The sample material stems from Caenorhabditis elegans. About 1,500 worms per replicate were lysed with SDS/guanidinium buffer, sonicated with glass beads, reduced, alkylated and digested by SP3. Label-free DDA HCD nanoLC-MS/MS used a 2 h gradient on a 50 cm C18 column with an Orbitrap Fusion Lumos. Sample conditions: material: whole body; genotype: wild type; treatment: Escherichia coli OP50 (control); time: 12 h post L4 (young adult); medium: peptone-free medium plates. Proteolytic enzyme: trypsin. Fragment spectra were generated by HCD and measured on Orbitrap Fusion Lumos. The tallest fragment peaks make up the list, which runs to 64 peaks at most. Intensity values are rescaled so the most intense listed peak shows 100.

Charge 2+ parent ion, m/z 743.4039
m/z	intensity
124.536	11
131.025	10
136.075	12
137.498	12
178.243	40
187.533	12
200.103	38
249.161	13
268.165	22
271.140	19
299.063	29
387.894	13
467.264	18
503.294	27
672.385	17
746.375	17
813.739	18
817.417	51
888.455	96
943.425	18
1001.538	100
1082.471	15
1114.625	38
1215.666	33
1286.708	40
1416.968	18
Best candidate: AQATLLAAQDQSIR, 99%
Formula: C62H108N20O22 | Calculated monoisotopic mass: 1484.7947 Da | Precursor mass error: -1.0 ppm | Taxon: Caenorhabditis elegans | Residues the ladder does not order: A1-Q2, Q9-D10, Q11-R14
Identified fragments:
b2 200.103
b3 271.140
b5-H2O 467.264
y4 503.294
y6 746.375
y7 817.417
y8 888.455
y9 1001.538
y10 1114.625
y11 1215.666
y12 1286.708